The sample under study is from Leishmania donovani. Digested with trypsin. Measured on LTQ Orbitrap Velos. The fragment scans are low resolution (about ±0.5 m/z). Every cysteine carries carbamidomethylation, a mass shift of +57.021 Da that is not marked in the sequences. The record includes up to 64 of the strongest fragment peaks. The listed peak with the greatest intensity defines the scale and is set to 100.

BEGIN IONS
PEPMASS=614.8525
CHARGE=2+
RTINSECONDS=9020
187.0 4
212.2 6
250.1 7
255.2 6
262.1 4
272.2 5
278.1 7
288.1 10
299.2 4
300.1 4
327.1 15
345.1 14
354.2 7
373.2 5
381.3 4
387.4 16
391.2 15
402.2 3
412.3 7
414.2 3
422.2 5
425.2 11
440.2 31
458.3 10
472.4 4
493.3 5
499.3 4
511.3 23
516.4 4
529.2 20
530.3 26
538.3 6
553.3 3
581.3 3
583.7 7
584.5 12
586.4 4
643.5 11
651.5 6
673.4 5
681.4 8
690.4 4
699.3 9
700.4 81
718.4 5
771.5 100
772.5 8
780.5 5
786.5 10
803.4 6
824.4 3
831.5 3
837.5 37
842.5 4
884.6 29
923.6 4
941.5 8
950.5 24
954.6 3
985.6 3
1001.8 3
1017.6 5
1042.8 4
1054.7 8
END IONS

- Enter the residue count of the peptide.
  12 residues.

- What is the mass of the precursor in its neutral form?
  It comes to 1227.690 Da, via (m/z − 1.00728) × 2.

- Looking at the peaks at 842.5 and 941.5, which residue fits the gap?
  The interval measures 99.0 and matches valine (V), residue mass 99.1.

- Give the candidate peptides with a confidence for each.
  DAGTIAGLE[Methyl]VLR
Conf.: probable

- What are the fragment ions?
    771.5 y7+
  700.4 y6+
  440.2 b5-H2O+
  884.6 y8+
  530.3 y4+
  511.3 b6-H2O+
  529.2 b6+
  387.4 y3+
  327.1 b4-H2O+
  345.1 b4+
  643.5 y5+
  458.3 b5+
  288.1 y2+
  699.3 b8+
  681.4 b8-H2O+
  941.5 b10+
  772.5 y7+ 13C
  1054.7 b11+
  493.3 y9++
  187.0 b2+
  923.6 b10-H2O+
  842.5 b9+
  1042.8 y10+
  586.4 b7+
  985.6 y9+
  824.4 b9-H2O+

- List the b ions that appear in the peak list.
  b2, b4, b5, b6, b7, b8, b9, b10 and b11.